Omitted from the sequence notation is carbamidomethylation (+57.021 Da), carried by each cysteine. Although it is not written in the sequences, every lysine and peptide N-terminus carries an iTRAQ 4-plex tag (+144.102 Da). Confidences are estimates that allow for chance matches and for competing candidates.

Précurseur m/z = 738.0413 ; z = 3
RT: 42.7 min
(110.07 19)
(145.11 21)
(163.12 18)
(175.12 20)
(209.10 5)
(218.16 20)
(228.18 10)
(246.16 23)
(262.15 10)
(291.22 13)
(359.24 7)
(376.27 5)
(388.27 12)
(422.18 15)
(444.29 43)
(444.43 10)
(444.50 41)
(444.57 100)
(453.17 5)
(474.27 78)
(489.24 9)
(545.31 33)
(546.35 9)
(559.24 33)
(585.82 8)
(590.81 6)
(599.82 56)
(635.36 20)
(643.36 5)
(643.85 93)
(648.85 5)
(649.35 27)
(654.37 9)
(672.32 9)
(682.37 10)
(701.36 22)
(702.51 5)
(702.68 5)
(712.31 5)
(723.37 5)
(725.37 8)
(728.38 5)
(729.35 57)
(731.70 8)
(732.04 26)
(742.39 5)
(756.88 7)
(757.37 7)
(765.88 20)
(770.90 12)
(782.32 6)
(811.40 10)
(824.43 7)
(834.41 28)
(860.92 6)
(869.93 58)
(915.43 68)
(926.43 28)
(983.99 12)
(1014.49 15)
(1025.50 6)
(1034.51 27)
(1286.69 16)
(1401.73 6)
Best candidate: TLDAHEDKVWGLHCSR
Conf.: firm
PTMs: only the fixed ones
Formula: C90[13C]6H150N28[15N]2O28S
Calculated mass: 2211.1099 Da
Error: -3.5 ppm
Explained intensity: 69%
From protein: Transducin beta-like protein 3 (TBL3, Q12788)
Taxon: Homo sapiens
Neutral mass: 2211.102 Da
Identified fragments:
* 643.85 = y9(2+)
* 474.27 = b3
* 915.43 = y7
* 869.93 = y13(2+)
* 729.35 = y6
* 599.82 = b8(2+)
* 559.24 = y4
* 545.31 = b4
* 926.43 = b7
* 834.41 = y12(2+)
* 649.35 = b9(2+)
* 732.04 = parent-18(3+)
* 246.16 = b1
* 701.36 = y10(2+)
* 145.11 = cleaved tag
* 175.12 = y1
* 218.16 = a1
* 765.88 = y11(2+)
* 110.07 = imm. H
* 1286.69 = y9
* 422.18 = y3
* 1014.49 = y8
* 770.90 = b11(2+)
* 983.99 = y15(2+)
* 682.37 = b5
* 262.15 = y2
* 811.40 = b6
* 672.32 = y5
* 654.37 = a5
* 757.37 = y11-17(2+)
* 359.24 = b2
* 756.88 = y11-18(2+)
* 1401.73 = y10
* 590.81 = b8-18(2+)
* 860.92 = y13-18(2+)
* 742.39 = b10(2+)
* 209.10 = internal-AH
* 453.17 = internal-DAHE

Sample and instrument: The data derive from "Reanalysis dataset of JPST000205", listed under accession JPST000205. Source species: Homo sapiens. Conditions of this sample: strain: HCT116; material: cells; health: colorectal cancer; itraq mix: metastatic clone (116, 117) vs non-metastatic parent clone (114, 115). Digestion was done with trypsin. Source instrument: LTQ Orbitrap Velos.